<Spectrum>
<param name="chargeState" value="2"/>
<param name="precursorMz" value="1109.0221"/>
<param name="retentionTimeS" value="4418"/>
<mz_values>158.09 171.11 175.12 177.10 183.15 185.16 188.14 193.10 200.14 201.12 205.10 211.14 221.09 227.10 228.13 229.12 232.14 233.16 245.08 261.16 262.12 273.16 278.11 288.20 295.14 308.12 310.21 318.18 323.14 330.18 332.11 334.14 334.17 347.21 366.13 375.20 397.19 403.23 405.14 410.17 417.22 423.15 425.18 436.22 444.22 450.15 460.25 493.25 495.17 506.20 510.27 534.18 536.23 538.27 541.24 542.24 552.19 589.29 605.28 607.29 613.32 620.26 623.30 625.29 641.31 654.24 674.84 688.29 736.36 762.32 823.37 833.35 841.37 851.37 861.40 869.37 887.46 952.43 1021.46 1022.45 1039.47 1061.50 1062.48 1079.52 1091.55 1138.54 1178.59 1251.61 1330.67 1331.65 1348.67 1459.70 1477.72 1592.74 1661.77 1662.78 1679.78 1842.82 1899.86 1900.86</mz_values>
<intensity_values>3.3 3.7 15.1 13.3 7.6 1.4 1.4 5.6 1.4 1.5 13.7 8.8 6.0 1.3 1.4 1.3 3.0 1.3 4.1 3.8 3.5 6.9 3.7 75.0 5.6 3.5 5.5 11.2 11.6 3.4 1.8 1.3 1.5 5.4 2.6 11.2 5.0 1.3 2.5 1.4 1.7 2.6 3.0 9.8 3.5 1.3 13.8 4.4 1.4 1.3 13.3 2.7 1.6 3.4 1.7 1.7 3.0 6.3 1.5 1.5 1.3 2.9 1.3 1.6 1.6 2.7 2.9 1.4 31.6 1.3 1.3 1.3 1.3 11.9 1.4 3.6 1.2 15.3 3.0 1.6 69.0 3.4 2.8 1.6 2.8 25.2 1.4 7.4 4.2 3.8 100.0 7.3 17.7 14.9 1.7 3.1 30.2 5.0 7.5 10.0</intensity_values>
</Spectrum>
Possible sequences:
1) GFLGYSDEPLVSTDFEGDLR (high)
Modifications: none | Molecular formula: C99H145N23O35 | Calculated monoisotopic mass: 2216.0273 Da | Error: +1.0 ppm | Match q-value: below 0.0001 | From protein: Glyceraldehyde-3-phosphate dehydrogenase (GapC1, Q9M7R4) | Location: 311-330 | Precursor neutral mass: 2216.030 Da | Stretches of unproven order: G1-F2, T13-D14
Peak labels: 158.09 y1-NH3 | 171.11 internal-LG | 175.12 y1 | 177.10 a2 | 183.15 internal-PL-CO | 193.10 internal-GY-CO | 201.12 internal-DL-CO | 205.10 b2 | 211.14 internal-PL | 221.09 internal-GY | 227.10 internal-EP | 229.12 internal-DL | 233.16 internal-FL-CO | 245.08 internal-DE | 261.16 internal-FL | 288.20 y2 | 308.12 internal-GYS | 310.21 internal-PLV | 318.18 b3 | 332.11 internal-SDE | 334.14 internal-FEG | 347.21 a4 | 366.13 internal-YSD | 375.20 b4 | 403.23 y3 | 423.15 internal-GYSD | 460.25 y4 | 495.17 internal-YSDE | 510.27 a5 | 538.27 b5 | 589.29 y5 | 607.29 b6-H2O | 613.32 internal-PLVSTD | 625.29 b6 | 674.84 y12++ | 736.36 y6 | 841.37 a8 | 869.37 b8 | 952.43 y8 | 1021.46 y9-H2O | 1022.45 y9-NH3 | 1039.47 y9 | 1061.50 b10-H2O | 1138.54 y10 | 1251.61 y11 | 1330.67 y12-H2O | 1331.65 y12-NH3 | 1348.67 y12 | 1459.70 y13-H2O | 1477.72 y13 | 1592.74 y14 | 1661.77 y15-H2O | 1662.78 y15-H2O M+1 | 1679.78 y15 | 1842.82 y16 | 1899.86 y17 | 1900.86 y17 M+1

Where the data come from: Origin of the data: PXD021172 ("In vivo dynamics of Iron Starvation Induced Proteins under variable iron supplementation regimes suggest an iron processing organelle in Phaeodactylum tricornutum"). Origin (species): Phaeodactylum tricornutum. Sample conditions: material: cells. Proteins were cut into peptides with trypsin. The measurements were made on Q Exactive Plus.